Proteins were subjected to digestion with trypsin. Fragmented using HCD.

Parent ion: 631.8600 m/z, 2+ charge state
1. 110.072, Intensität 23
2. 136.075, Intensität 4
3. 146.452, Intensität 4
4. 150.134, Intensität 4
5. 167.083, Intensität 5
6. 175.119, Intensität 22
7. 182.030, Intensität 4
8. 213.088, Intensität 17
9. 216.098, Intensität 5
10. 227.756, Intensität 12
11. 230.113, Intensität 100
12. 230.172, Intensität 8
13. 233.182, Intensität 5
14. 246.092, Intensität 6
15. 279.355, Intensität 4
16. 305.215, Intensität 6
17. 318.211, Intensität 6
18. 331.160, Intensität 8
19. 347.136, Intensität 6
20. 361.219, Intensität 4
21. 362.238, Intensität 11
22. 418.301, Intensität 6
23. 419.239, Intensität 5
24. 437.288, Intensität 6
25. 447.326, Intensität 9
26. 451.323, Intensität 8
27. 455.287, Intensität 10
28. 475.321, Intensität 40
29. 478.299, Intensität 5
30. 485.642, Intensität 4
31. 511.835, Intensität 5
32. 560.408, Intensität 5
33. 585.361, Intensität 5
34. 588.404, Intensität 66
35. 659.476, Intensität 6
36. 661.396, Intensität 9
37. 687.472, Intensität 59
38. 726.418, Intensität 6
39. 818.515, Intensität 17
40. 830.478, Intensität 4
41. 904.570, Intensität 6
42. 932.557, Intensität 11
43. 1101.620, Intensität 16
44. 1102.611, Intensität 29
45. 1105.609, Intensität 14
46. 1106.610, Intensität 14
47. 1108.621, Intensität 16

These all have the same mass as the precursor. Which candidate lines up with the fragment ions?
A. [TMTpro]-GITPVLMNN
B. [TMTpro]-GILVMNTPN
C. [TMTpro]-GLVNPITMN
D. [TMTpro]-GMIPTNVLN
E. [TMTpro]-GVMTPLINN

The answer is B, [TMTpro]-GILVMNTPN.

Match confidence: confident, 99%
Marked peaks:
y2 +PN 230.113
y3 +T 331.160
b1 +[TMTpro]-G 362.238
b2 +I 475.321
b3 +L 588.404
b4 +V 687.472
b5 +M 818.515
b6 +N 932.557
y2-NH3 213.088
a2 447.326
a3 560.408
a4 659.476
NT internal 216.098
MN internal 246.092
MNT internal 347.136
intact tag 305.215